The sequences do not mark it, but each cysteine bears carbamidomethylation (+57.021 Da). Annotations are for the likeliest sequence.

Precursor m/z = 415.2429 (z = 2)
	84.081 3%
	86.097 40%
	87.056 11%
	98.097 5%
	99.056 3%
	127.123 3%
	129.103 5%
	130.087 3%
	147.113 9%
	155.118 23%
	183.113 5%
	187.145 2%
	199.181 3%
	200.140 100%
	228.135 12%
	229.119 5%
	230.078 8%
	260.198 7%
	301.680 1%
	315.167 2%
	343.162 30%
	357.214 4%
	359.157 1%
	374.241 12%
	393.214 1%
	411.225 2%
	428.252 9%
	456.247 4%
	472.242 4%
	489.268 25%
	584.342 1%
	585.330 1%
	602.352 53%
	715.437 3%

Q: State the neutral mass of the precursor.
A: Applying (m/z − 1.00728) × 2 yields 828.471 Da.

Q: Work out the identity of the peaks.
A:
147.113 → y1
374.241 → y3
602.352 → y5
301.680 → y5²⁺
715.437 → y6
228.135 → b2
343.162 → b3
456.247 → b4
129.103 → y1-H2O
130.087 → y1-NH3
357.214 → y3-NH3
585.330 → y5-NH3
87.056 → a1
200.140 → a2
315.167 → a3
428.252 → a4
229.119 → internal-IN(+0.98)
84.081 → Imm-K-NH3
86.097 → Imm-L/I

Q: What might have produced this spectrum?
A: NIN(+0.98)LINK - very high

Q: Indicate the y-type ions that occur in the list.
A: y1, y3, y5 and y6.

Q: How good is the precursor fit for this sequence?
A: The theoretical value, m/z 415.2425, yields a relative error of +0.9 ppm.

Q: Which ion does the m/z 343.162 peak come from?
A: m/z 343.162 is identified as b3, representing the first 3 residues (NIN), charge 1+.